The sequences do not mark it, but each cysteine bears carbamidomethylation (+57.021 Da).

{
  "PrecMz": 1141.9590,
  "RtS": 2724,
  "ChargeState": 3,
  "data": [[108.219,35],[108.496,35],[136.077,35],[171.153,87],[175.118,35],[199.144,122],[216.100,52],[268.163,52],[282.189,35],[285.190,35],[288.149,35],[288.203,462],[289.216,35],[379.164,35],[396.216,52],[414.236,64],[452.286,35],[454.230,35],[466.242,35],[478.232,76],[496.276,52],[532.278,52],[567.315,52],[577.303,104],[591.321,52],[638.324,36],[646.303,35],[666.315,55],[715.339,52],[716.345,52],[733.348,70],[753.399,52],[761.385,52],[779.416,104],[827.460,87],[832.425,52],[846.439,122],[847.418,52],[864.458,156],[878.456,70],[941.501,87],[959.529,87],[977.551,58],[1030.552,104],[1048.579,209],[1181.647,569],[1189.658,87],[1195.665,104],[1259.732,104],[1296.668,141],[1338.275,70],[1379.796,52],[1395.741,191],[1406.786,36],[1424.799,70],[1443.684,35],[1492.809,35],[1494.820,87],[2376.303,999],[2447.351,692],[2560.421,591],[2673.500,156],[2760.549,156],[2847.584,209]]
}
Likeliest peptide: VVSQYSSLLAPIAVDSVLSVVDPEKPDLVDLR (0.90)
Modifications: none; Theoretical neutral mass: 3422.8549 Da; Bond coverage: 15 of 31; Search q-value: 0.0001; Organism: Actinidia chinensis; Stretches of unproven order: S3-Q4, P11-S19, P23-K25, P26-D30
Peaks accounted for:
y1	175.12
y2	288.20
y7	827.46
y10	1181.65
y10 2+	591.32
y11	1296.67
y12	1395.74
y13	1494.82
y22	2376.30
y23	2447.35
y24	2560.42
y25	2673.50
y26	2760.55
y27	2847.58
b2	199.14
b4	414.24
b5	577.30
b8	864.46
b10	1048.58
b3-H2O	268.16
b7-H2O	733.35
b8-H2O	846.44
b8-NH3	847.42
b9-H2O	959.53
b10-H2O	1030.55
a2	171.15
internal SQ	216.10
internal SQY	379.16
internal VSQY	478.23
internal PIAVD	496.28
immonium Y	136.08

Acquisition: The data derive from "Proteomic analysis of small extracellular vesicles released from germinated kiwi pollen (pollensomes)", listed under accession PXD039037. The sample was taken from Actinidia chinensis. The protein sample was treated with trypsin for digestion. Acquisition was done on TripleTOF 6600.